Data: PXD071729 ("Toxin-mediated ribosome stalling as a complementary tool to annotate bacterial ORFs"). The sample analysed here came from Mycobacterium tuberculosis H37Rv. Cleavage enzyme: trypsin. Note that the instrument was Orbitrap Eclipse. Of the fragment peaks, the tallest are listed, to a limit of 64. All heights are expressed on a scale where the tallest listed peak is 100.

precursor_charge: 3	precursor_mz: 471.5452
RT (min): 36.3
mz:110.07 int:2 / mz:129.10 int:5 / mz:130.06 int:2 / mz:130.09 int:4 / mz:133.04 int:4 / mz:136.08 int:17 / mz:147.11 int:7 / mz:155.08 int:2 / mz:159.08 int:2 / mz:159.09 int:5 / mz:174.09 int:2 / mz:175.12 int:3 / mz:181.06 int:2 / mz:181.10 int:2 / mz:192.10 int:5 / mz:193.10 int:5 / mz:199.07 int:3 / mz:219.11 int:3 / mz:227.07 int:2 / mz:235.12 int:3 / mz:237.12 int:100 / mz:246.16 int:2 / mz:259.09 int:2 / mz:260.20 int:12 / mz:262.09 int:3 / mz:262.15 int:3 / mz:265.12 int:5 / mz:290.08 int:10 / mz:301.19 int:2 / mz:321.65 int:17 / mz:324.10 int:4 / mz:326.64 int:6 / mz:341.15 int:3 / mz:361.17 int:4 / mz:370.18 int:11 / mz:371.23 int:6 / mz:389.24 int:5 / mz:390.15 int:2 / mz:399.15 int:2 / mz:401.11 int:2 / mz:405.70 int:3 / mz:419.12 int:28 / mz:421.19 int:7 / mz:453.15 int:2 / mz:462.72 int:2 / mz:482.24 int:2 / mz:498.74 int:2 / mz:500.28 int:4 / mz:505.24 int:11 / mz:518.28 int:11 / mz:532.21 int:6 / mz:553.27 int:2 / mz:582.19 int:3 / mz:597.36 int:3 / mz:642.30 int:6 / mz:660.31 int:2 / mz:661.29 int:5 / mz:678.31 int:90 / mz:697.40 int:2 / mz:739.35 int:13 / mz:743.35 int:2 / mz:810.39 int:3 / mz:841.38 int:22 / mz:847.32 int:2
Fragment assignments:
175.12 y(1)
262.15 y(2)
505.24 y(5)
642.30 y(6)
321.65 y(6)++
739.35 y(7)
370.18 y(7)++
810.39 y(8)
405.70 y(8)++
498.74 y(9)++
361.17 y(7)-H2O++
227.07 b(2)-H2O
399.15 b(4)-H2O
110.07 immonium H
159.09 immonium W
Likeliest peptide: EDATWAPHGGESR
How sure: 99%
Modified residues: none
Chemical formula: C59H85N19O22
Calculated monoisotopic mass: 1411.6117 Da
Species: Mycobacterium tuberculosis
Precursor neutral mass: 1411.614 Da
Order not shown by the fragments: E1-T4, G9-E11
Probably mixed in: TYC(cam)EELK, 2+, precursor 471.72. Ions: y(1) 147.11, y(2) 260.20, b(2) 265.12, y(3) 389.24, y(4) 518.28, y(5) 678.31, y(6) 841.38